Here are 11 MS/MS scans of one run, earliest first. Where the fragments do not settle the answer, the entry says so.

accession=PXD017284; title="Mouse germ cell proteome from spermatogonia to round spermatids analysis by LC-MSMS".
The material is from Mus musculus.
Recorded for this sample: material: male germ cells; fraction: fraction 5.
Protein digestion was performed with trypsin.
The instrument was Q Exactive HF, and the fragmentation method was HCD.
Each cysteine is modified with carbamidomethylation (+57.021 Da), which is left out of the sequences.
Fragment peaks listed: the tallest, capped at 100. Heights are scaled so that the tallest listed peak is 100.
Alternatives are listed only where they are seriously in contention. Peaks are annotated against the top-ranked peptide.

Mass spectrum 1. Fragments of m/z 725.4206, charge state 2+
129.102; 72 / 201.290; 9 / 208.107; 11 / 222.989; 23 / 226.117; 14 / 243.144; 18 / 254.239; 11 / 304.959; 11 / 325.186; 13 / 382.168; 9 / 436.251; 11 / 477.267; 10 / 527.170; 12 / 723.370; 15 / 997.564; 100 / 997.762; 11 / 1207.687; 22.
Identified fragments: y10 = 997.564, y12 +PL = 1207.687, b2 +KN = 243.144, y1-18 = 129.102, b2-17 = 226.117, b4-17 = 436.251, internal NPL = 325.186
Peptide call: KNPLPPSVGVADKK
How sure: 60%
Alternative assignments: other (prob. 40%)

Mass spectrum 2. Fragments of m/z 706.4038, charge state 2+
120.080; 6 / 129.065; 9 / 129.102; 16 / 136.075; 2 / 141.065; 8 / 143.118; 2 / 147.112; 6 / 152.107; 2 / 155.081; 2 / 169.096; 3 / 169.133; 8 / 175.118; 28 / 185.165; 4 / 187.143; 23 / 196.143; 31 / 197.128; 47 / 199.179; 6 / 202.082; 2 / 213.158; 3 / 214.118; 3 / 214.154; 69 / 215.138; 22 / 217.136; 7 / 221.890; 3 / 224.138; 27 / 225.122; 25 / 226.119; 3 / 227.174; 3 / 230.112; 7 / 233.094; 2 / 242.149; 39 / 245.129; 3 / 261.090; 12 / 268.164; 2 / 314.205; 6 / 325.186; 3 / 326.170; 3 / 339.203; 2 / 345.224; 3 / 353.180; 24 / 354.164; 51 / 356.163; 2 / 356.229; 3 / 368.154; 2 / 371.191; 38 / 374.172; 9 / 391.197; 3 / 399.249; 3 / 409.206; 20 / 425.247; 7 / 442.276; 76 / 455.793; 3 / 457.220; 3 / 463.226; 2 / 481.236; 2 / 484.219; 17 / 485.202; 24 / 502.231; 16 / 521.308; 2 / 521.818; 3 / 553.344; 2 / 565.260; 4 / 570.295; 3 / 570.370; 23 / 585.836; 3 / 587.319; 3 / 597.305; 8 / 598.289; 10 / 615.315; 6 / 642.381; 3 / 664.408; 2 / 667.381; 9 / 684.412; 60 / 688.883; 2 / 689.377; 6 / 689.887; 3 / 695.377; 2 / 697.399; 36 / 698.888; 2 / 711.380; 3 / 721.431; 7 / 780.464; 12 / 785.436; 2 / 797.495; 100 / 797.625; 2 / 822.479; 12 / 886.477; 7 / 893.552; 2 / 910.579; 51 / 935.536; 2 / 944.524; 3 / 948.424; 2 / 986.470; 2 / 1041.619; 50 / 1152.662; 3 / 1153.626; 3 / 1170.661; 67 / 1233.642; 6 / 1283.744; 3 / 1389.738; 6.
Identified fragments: y1 +R = 175.118, y3 +GL = 345.224, y4 +P = 442.276, y5 +K = 570.370, y6 +N = 684.412, y7 +L = 797.495, y7(2+) = 399.249, y8 +I = 910.579, y8(2+) = 455.793, y9 +M = 1041.619, y9(2+) = 521.308, y10 +E = 1170.661, y10(2+) = 585.836, y11 +L = 1283.744, y11(2+) = 642.381, b2 +QL = 242.149, b3 +E = 371.191, b4 +M = 502.231, b5 +I = 615.315, y4-17 = 425.247, y5-17 = 553.344, y6-17 = 667.381, y7-17 = 780.464, y8-17 = 893.552, y10-17 = 1153.626, b2-18 = 224.138, b2-17 = 225.122, b3-18 = 353.180, b3-17 = 354.164, b4-18 = 484.219, b4-17 = 485.202, b5-18 = 597.305, b5-17 = 598.289, a2 = 214.154, a5 = 587.319, precursor-18(2+) = 697.399, internal PG = 155.081, internal IL-28 = 199.179, internal MI-28 = 217.136, internal IL = 227.174, internal EM-28 = 233.094, internal MI = 245.129, internal EM = 261.090, internal PGL = 268.164, internal LEM-18 = 356.163, internal LNK = 356.229, internal LEM = 374.172
Peptide call: QLEMILNKPGLR
How sure: 99%
Alternative assignments: none close
Monoisotopic mass: 1410.8017 Da | Precursor mass error: -6.1 ppm | Backbone bonds with an ion: 10 of 11 | Species: Mus musculus

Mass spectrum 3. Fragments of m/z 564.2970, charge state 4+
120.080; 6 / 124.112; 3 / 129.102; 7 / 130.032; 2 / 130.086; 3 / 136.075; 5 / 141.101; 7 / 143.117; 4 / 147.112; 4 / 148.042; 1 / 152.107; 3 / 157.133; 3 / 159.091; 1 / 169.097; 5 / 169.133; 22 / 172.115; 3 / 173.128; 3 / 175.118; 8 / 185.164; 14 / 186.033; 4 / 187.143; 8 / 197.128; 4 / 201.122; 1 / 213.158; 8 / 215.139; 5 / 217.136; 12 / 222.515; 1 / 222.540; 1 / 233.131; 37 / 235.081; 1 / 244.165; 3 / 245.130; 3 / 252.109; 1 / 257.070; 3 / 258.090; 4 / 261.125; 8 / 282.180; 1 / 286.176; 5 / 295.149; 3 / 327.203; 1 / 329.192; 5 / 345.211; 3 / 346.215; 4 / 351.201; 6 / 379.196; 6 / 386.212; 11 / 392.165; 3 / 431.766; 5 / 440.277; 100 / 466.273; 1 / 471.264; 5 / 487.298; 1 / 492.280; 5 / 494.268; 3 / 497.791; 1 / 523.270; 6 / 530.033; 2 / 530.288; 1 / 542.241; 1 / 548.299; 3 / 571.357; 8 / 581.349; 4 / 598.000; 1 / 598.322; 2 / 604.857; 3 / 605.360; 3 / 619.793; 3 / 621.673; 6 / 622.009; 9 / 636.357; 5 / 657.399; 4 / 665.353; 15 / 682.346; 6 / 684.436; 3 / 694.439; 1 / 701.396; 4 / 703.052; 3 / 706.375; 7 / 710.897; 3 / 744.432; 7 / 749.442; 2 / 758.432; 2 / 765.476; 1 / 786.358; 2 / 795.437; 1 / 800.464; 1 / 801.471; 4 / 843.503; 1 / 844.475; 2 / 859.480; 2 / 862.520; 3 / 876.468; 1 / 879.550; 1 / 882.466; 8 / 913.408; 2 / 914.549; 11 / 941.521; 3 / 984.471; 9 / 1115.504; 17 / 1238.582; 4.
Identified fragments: y1 +R = 175.118, y3 +PG = 329.192, y8 = 879.550, y8(2+) = 440.277, y9(2+) +D = 497.791, y11(2+) +TL = 604.857, y13(2+) +PD = 710.897, y16(3+) +TNR = 598.000, y17(3+) +A = 621.673, y18(3+) +M = 665.353, y19(3+) +I = 703.052, b2 +M[Oxidation]I = 261.125, b3 +M = 392.165, y5-17 = 581.349, y6-17 = 694.439, y7-17 = 765.476, y8-17 = 862.520, y8-17(2+) = 431.766, b2-64 = 197.128, a2 = 233.131, precursor-64(4+) = 548.299, internal PAL = 282.180, internal PDTLD = 542.241, y11(2+) isotope = 605.360, y17(3+) isotope = 622.009
Peptide call: M[Oxidation]IMATNRPDTLDPALLRPGR
How sure: 65%
Alternative assignments: MIM[Oxidation]ATNRPDTLDPALLRPGR (prob. 30%)
Same sequence; the site is what is uncertain.
Species: Mus musculus
Looks chimeric with: TLAVSGLGVVGR (2+), giving b2 = 215.139, b3 = 286.176, y5 = 487.298, y7 = 657.399, y8 = 744.432, y9 = 843.503

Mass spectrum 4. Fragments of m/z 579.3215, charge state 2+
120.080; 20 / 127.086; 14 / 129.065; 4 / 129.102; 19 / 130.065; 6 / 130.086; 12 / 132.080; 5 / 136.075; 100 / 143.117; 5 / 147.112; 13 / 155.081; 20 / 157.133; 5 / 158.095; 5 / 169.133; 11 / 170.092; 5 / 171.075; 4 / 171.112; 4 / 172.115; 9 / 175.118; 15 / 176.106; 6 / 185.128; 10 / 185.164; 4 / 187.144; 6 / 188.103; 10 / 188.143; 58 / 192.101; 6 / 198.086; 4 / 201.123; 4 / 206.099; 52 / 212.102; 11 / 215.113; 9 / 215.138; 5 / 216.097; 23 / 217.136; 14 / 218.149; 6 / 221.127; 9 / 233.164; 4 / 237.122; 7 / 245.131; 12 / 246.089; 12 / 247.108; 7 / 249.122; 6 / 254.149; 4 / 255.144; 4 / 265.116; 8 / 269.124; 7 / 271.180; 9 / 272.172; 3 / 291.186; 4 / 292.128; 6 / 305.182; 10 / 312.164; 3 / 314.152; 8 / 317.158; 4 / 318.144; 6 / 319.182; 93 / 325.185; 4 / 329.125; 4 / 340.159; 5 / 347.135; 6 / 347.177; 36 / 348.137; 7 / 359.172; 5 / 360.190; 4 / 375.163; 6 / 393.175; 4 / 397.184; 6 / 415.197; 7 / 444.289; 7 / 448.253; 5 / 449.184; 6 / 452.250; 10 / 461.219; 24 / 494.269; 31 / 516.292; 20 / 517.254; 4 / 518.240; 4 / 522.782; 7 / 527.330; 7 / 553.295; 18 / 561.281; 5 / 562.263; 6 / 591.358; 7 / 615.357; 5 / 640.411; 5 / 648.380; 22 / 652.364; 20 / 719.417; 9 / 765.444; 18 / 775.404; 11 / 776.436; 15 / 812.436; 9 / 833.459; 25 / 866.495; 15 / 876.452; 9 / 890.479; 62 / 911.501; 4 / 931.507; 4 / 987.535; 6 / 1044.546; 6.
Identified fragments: y1 +R = 175.118, y4 +GVL = 444.289, y5 +F = 591.358, y6 +G = 648.380, y7 +A = 719.417, y8 +G = 776.436, y9 +G = 833.459, y10 +G = 890.479, y11 +P = 987.535, y11(2+) = 494.269, y12 +G = 1044.546, y12(2+) = 522.782, b2 +LG = 171.112, b4 +PG = 325.185, a2 = 143.117, internal GPG = 212.102, internal GPGG = 269.124, internal PGGGA = 340.159, internal PGGGAG = 397.184, F immonium = 120.080
Peptide call: LGPGGGAGFGVLR
How sure: 99%
Alternative assignments: none close
Monoisotopic mass: 1156.6353 Da | Precursor mass error: -5.9 ppm | Backbone bonds with an ion: 10 of 12 | Species: Mus musculus
Looks chimeric with: GAYTLVTFSAK (2+), giving b2 = 129.065, y1 = 147.112, y2 = 218.149, b3 = 292.128, y3 = 305.182, b4 = 393.175, y4 = 452.250, y5 = 553.295, y6 = 652.364, y7 = 765.444, y8 = 866.495

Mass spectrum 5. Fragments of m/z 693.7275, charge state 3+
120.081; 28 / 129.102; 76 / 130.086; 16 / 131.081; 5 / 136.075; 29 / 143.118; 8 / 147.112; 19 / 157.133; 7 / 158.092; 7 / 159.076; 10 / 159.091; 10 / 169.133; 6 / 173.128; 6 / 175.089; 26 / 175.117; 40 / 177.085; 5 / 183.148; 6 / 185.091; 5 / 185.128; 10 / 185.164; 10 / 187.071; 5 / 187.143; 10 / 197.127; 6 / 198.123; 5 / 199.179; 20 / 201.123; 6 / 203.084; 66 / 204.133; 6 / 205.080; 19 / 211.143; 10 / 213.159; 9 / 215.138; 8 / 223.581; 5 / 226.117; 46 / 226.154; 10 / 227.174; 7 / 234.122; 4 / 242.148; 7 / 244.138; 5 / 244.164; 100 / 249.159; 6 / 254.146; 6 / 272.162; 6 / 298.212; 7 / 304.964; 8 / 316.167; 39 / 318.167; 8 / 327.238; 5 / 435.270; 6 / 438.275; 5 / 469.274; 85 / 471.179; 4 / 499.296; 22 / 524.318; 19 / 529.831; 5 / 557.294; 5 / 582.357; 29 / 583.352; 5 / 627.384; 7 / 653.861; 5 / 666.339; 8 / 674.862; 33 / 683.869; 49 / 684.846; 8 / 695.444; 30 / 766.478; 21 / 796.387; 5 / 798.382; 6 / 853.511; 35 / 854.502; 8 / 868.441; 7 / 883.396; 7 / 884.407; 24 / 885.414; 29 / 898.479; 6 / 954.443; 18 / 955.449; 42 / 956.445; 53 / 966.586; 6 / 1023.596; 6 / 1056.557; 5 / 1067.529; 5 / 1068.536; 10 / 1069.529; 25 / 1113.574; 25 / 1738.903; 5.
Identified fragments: y1 +K = 147.112, y2 +P = 244.164, y4 +PQ = 469.274, y5 +L = 582.357, y6 +L = 695.444, y7 +A = 766.478, y8 +S = 853.511, y9 +L = 966.586, b3 +KVV = 327.238, b11 = 1056.557, b12 +G = 1113.574, b12(2+) = 557.294, y1-18 = 129.102, y1-17 = 130.086, y2-18 = 226.154, b2-17 = 211.143, b15-18(2+) = 683.869, internal ALL = 298.212
Peptide call: KVVLQGSGEGTGLSALLPQPK
How sure: 99%
Alternative assignments: none close
Monoisotopic mass: 2078.1736 Da | Precursor mass error: -6.2 ppm | Backbone bonds with an ion: 10 of 20 | Species: Mus musculus

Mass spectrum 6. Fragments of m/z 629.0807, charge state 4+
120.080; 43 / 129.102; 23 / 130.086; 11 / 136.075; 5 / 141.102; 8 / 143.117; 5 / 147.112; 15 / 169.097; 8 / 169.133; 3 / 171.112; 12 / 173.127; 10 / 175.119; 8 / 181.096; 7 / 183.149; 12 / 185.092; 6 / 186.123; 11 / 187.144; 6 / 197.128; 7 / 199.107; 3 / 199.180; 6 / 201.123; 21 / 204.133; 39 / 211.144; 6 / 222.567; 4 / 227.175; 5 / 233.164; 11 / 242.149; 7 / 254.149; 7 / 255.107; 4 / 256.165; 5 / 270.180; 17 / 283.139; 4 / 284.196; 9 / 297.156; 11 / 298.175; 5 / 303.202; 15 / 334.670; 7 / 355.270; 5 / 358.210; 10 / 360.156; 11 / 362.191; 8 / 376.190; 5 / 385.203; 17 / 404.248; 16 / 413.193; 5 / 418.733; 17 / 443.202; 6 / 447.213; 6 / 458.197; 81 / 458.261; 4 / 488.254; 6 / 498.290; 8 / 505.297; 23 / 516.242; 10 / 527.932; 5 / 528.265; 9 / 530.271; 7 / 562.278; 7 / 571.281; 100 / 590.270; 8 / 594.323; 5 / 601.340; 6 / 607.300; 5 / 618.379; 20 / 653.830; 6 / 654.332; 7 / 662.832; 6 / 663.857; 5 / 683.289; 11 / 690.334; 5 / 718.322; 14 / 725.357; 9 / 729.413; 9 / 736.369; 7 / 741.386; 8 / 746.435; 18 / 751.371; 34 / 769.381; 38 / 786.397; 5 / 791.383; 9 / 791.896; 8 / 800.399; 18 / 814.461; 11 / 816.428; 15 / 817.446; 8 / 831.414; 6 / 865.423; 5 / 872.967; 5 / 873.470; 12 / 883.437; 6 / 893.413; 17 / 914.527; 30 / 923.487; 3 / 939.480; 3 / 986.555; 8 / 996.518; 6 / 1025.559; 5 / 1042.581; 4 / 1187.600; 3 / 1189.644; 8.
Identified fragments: y1 +K = 147.112, y2 +G = 204.133, y3 +V = 303.202, y4 +T = 404.248, y5 +T = 505.297, y6 +L = 618.379, y7 +Q = 746.435, y9 +PA = 914.527, y10 +Q = 1042.581, y11 +F = 1189.644, y12(2+) +H = 663.857, y15(2+) +GFT = 816.428, y16(2+) +L = 872.967, y17(2+) +T = 923.487, b4 = 458.197, b5 +L = 571.281, b6(2+) +P = 334.670, b7 +T = 769.381, b9 +LG = 939.480, b11 +FT = 1187.600, b12(2+) +H = 662.832, b13(2+) +F = 736.369, b14(2+) +Q = 800.399, y1-18 = 129.102, y1-17 = 130.086, y2-18 = 186.123, y7-17 = 729.413, y10-17 = 1025.559, b2-17 = 255.107, b7-18 = 751.371, b7-18(2+) = 376.190, b12-18(2+) = 653.830, b14-18(2+) = 791.383, a7 = 741.386, internal PA-28 = 141.102, internal LG-28 = 143.117, internal PA = 169.097, internal LG = 171.112, internal TV-28 = 173.127, internal PT-18 = 181.096, internal LP-28 = 183.149, internal PT = 199.107, internal TV = 201.123, internal LP = 211.144, internal QL = 242.149, internal QPA = 297.156, internal HFQ = 413.193, internal GFTH = 443.202, F immonium = 120.080, b12-18(2+) isotope = 654.332
Peptide call: DRADLPTLGFTHFQPAQLTTVGK
How sure: 99%
Alternative assignments: none close
Monoisotopic mass: 2512.3074 Da | Precursor mass error: -5.5 ppm | Backbone bonds with an ion: 17 of 22 | Species: Mus musculus

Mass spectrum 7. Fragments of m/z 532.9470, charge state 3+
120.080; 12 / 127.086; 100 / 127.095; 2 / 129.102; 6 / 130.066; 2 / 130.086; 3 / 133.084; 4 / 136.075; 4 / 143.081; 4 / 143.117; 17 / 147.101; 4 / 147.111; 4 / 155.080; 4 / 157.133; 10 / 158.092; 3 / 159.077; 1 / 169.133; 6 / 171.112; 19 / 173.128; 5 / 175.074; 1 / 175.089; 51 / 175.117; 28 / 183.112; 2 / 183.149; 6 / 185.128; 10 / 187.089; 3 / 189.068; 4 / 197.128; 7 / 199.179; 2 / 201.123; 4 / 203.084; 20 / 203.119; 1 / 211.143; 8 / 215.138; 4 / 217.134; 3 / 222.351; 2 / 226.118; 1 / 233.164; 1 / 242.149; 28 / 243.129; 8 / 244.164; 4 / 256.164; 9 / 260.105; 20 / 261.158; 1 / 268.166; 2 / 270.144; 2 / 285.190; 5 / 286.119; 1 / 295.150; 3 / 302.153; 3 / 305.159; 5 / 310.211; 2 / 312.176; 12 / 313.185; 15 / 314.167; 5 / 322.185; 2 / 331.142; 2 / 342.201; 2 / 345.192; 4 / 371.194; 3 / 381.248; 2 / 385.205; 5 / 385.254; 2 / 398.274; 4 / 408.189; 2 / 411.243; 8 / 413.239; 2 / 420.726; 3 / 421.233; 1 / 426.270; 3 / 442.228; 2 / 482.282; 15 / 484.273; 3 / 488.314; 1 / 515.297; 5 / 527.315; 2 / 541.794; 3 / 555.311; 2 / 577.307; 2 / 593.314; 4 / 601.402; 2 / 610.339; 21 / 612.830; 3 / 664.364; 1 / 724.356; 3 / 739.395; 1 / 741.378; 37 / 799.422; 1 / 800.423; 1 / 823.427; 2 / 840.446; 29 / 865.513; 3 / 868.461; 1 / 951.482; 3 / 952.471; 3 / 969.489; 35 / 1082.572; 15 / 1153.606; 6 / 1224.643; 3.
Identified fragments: y1 +R = 175.117, y2 +H = 312.176, y3 +V = 411.243, y4 +A = 482.282, y5 +Q = 610.339, y6 +M = 741.378, y6(2+) = 371.194, y7 +V = 840.446, y7(2+) = 420.726, y8 +E = 969.489, y9 +L = 1082.572, y9(2+) = 541.794, y10 +A = 1153.606, y10(2+) = 577.307, y11 +A = 1224.643, y11(2+) = 612.830, b2 +AM = 203.084, b3 +G = 260.105, y1-17 = 158.092, y2-17 = 295.150, y5-17 = 593.314, y6-17 = 724.356, y7-17 = 823.427, y8-18 = 951.482, y8-17 = 952.471, a2 = 175.089, internal AA = 143.081, internal GL-28 = 143.117, internal LA-28 = 157.133, internal GL = 171.112, internal LA = 185.128, internal MG = 189.068, internal GLA = 242.149, internal LAA = 256.164, internal MGL = 302.153, internal GLAA = 313.185, internal ALE = 314.167, internal MQA = 331.142, internal LEV = 342.201, internal AALE = 385.205, internal ALEV = 413.239
Peptide call: AMGLAALEVMQAVHR
How sure: 99%
Alternative assignments: none close
Monoisotopic mass: 1595.8276 Da | Precursor mass error: -5.3 ppm | Backbone bonds with an ion: 13 of 14 | Species: Mus musculus

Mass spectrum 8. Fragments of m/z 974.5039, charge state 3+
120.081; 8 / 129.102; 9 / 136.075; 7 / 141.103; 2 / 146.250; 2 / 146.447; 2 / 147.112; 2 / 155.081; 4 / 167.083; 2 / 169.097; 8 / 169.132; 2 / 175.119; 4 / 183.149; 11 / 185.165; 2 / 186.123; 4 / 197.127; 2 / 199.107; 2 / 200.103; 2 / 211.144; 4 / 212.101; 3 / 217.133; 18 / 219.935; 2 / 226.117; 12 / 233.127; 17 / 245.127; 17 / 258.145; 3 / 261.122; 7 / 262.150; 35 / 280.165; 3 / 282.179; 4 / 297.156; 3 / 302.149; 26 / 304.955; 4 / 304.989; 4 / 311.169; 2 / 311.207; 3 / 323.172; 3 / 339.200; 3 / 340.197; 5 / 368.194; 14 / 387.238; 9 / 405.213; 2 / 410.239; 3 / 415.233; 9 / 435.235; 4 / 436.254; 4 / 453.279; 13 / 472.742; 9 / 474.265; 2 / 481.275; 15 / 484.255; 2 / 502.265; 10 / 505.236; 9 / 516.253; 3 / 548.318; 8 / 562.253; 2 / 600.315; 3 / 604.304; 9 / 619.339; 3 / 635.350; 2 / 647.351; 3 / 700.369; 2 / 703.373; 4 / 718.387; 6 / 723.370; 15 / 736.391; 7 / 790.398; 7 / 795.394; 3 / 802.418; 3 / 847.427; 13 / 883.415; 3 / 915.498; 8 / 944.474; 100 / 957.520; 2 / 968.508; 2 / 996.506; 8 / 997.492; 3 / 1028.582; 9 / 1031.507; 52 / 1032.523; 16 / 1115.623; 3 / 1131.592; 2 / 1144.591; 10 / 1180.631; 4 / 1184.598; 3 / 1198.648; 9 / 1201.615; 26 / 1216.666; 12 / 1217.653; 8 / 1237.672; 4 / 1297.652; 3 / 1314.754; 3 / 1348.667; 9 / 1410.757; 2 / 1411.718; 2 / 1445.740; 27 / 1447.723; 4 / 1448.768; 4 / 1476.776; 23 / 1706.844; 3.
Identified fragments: y1 +R = 175.119, y2 +S = 262.150, y4 +QD = 505.236, y5 +V = 604.304, y6 +V = 703.373, y7 +S = 790.398, y8 +G = 847.427, y9 +P = 944.474, y9(2+) = 472.742, y10 +S = 1031.507, y10(2+) = 516.253, y11 +L = 1144.591, y12 +G = 1201.615, y13 +F = 1348.667, y14 +P = 1445.740, y14(2+) = 723.370, b3 +AAG = 200.103, b4 +P = 297.156, b5 +A = 368.194, b6 +I = 481.275, b9 +PSH = 802.418, b10 +L = 915.498, b11 +L = 1028.582, b12 +S = 1115.623, b13 +T = 1216.666, b15 +PY = 1476.776, y2-17 = 245.127, y12-17 = 1184.598, b8-18 = 647.351, b13-18 = 1198.648, a5 = 340.197, a6 = 453.279, precursor-18(3+) = 968.508, internal PA-28 = 141.103, internal GP = 155.081, internal PA = 169.097, internal IP-28 = 183.149, internal TP = 199.107, internal IP = 211.144, internal AGP = 226.117, internal PY-28 = 233.127, internal GLS = 258.145, internal PY = 261.122, internal PAI = 282.179, internal PFG = 302.149, internal GPAI = 339.200, internal FGLS = 405.213, internal PFGL = 415.233, internal IPSH = 435.235, internal PFGLS = 502.265, internal PSHLL = 548.318, internal PSHLLS = 635.350, F immonium = 120.081, Y immonium = 136.075
Peptide call: AAGPAIPSHLLSTPYPFGLSPGSVVQDSR
How sure: 99%
Alternative assignments: none close
Monoisotopic mass: 2920.5083 Da | Precursor mass error: -6.3 ppm | Backbone bonds with an ion: 22 of 28 | Species: Mus musculus

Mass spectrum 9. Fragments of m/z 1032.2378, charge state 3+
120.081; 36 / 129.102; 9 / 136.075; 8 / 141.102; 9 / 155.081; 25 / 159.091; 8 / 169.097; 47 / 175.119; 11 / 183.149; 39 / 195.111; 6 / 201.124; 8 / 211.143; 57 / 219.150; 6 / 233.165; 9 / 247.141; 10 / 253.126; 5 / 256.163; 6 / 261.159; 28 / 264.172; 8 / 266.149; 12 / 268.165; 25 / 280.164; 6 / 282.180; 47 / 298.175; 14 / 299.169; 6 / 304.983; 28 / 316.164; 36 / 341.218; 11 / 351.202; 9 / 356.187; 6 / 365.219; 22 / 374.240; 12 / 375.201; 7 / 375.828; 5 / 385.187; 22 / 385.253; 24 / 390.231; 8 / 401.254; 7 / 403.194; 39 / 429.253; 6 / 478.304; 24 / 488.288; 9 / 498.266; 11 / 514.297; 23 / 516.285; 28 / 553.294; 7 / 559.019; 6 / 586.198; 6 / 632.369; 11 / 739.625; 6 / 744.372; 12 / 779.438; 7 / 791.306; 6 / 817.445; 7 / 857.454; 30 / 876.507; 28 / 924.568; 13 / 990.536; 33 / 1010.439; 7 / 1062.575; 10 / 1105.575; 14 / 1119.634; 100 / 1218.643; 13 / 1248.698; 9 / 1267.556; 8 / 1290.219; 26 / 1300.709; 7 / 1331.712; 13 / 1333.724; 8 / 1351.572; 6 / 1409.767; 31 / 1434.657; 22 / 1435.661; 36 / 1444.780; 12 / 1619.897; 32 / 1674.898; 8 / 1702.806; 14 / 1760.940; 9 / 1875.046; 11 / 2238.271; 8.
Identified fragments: y1 +R = 175.119, y3 +PI = 385.253, y4 +E = 514.297, y6 +HK = 779.438, y6(2+) = 390.231, y7 +P = 876.507, y8 +N = 990.536, y9 +D = 1105.575, y9(2+) = 553.294, y10 +L = 1218.643, y15 = 1760.940, y20 = 2238.271, y20(2+) = 1119.634, y23(2+) +PLM = 1290.219, y24(2+) +S = 1333.724, b2 +LP = 211.143, b3 +A = 282.180, b4 +F = 429.253, b5 +S = 516.285, b8 +PLM = 857.454, y19-17(2+) = 1062.575, b3-18 = 264.172, b5-18 = 498.266, a2 = 183.149, a4 = 401.254, a5 = 488.288, internal PA-28 = 141.102, internal PA = 169.097, internal PP = 195.111, internal IS = 201.124, internal PPA = 266.149, internal PAV = 268.165, internal SPL-18 = 280.164, internal SPL = 298.175, internal PAF = 316.164, internal PPAV = 365.219, internal PAFS = 403.194, internal PPAVI = 478.304, F immonium = 120.081
Peptide call: LPAFSPLMPPAVISQTLLLDNPHKEPIR
How sure: 99%
Alternative assignments: none close
Monoisotopic mass: 3093.7049 Da | Precursor mass error: -4.3 ppm | Backbone bonds with an ion: 14 of 27 | Species: Mus musculus

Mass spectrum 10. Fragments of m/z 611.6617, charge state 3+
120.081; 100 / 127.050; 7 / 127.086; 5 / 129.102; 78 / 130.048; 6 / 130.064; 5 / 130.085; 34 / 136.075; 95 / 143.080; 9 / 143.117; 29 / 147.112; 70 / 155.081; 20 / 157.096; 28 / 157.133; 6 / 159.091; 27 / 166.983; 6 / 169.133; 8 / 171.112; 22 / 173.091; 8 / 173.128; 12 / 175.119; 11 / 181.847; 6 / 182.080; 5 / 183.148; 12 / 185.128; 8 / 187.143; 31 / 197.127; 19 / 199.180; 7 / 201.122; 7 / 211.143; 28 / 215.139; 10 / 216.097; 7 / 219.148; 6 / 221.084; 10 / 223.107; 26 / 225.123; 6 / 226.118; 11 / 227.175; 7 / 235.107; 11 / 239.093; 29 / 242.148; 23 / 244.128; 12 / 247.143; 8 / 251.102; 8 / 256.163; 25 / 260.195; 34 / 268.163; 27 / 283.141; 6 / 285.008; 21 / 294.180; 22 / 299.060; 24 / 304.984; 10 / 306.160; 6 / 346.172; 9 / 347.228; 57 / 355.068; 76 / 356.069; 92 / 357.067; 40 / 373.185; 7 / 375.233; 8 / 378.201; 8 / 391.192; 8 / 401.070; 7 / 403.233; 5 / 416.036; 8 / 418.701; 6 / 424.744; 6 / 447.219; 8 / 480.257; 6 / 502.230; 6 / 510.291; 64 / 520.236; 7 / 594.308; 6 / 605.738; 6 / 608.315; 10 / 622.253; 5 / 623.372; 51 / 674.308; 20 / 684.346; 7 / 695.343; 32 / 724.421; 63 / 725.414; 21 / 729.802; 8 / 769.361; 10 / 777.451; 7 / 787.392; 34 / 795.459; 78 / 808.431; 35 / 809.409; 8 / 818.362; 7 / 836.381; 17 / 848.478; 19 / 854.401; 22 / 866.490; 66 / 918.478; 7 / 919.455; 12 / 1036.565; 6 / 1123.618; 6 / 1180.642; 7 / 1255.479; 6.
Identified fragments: y1 +K = 147.112, y2 +L = 260.195, y3 +S = 347.228, y4 +Y = 510.291, y5 +L = 623.372, y6 +T = 724.421, y7 +A = 795.459, y8 +A = 866.490, y11 +SGL = 1123.618, y12 +G = 1180.642, b2 +VG = 157.096, b3 +V = 256.163, b4 +F = 403.233, b9 = 854.401, y1-17 = 130.085, y7-18 = 777.451, y8-18 = 848.478, y8-18(2+) = 424.744, b9-18 = 836.381, a2 = 129.102, internal AA = 143.080, internal GL-28 = 143.117, internal AT-18 = 155.081, internal LA-28 = 157.133, internal GL = 171.112, internal AT = 173.091, internal SL-28 = 173.128, internal LA = 185.128, internal TL-28 = 187.143, internal TL-18 = 197.127, internal SL = 201.122, internal TL = 215.139, internal VF-28 = 219.148, internal SY-28 = 223.107, internal AAT-18 = 226.118, internal FS = 235.107, internal GLA = 242.148, internal AAT = 244.128, internal VF = 247.143, internal SY = 251.102, internal TLY = 378.201, internal GVFS = 391.192, F immonium = 120.081, Y immonium = 136.075
Peptide call: VGVFSYGSGLAATLYSLK
How sure: 99%
Alternative assignments: none close
Monoisotopic mass: 1831.9720 Da | Precursor mass error: -4.8 ppm | Backbone bonds with an ion: 14 of 17 | Species: Mus musculus

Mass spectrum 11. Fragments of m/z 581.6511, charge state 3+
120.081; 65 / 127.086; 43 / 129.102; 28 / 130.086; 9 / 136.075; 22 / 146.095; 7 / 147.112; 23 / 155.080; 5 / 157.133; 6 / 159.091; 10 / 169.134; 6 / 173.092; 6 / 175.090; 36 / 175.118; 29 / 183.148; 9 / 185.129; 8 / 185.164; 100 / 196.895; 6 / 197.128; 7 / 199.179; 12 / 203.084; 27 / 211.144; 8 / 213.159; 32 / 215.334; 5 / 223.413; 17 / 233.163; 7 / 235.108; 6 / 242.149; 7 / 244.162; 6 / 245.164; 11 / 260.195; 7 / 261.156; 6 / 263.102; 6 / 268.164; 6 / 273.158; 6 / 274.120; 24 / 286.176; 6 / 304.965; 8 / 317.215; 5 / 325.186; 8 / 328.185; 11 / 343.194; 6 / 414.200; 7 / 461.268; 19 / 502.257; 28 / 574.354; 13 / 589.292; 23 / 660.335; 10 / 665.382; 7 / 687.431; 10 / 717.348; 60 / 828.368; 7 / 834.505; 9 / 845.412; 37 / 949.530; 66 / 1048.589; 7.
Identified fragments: y1 +R = 175.118, y4 +PTE = 502.257, y5 +S = 589.292, y6 +A = 660.335, y7 +G = 717.348, y8 +Q = 845.412, b2 +AM = 203.084, b3 +A = 274.120, y8-17 = 828.368, y8-18(2+) = 414.200, a2 = 175.090, internal LTA-18 = 268.164, internal LTA = 286.176
Peptide call: AMALLTALLQGASPTER
How sure: 99%
Alternative assignments: none close
Monoisotopic mass: 1741.9397 Da | Precursor mass error: -4.7 ppm | Backbone bonds with an ion: 8 of 16 | Species: Mus musculus